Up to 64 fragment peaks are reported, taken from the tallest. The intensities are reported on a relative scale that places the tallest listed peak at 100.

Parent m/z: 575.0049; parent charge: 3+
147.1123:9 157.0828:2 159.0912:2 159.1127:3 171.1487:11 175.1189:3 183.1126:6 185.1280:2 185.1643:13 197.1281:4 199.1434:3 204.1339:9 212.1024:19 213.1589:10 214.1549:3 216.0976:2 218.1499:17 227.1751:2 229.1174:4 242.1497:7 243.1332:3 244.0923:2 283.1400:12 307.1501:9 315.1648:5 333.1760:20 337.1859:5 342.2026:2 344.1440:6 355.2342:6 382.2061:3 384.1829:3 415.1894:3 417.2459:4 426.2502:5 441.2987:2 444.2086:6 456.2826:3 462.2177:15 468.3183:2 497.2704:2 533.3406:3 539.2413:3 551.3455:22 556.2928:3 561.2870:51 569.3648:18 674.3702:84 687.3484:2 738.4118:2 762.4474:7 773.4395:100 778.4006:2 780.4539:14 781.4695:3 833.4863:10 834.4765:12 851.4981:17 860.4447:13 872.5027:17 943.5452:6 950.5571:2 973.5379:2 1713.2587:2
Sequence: QLLLTPNAVVIVEDAK
Match confidence: 99%
Mods: none
Elemental formula: C78H135N19O24
Mass error: +0.1 ppm
Matched intensity: 80%
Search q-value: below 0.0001
Protein: Unconventional myosin-Ic (MYO1C, O00159)
Residues: 939-954
Taxon: Homo sapiens
Order not fixed by the main ion series: Q1-L2, P6-N7
Assignments: 147.1123 y1, 171.1487 internal VV-CO, 185.1643 internal VI-CO, 199.1434 internal VV, 212.1024 internal PN, 213.1589 internal VI, 214.1549 a2, 218.1499 y2, 227.1751 internal LL, 229.1174 internal VE, 242.1497 b2, 283.1400 internal PNA, 315.1648 y3-H2O, 333.1760 y3, 342.2026 internal IVE, 344.1440 internal VED, 355.2342 b3, 382.2061 internal PNAV, 444.2086 y4-H2O, 462.2177 y4, 468.3183 b4, 561.2870 y5, 569.3648 b5, 674.3702 y6, 762.4474 b7-H2O, 773.4395 y7, 780.4539 b7, 833.4863 b8-H2O, 834.4765 b8-NH3, 851.4981 b8, 872.5027 y8, 943.5452 y9, 950.5571 b9

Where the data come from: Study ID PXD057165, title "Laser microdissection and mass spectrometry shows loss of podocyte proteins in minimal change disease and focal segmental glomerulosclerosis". The sample was prepared from Homo sapiens. Conditions of this sample: material: kidney glomeruli (laser-microdissected, FFPE biopsy); clinical group: membranous nephropathy. The digesting enzyme was trypsin. For these measurements the instrument was Q Exactive.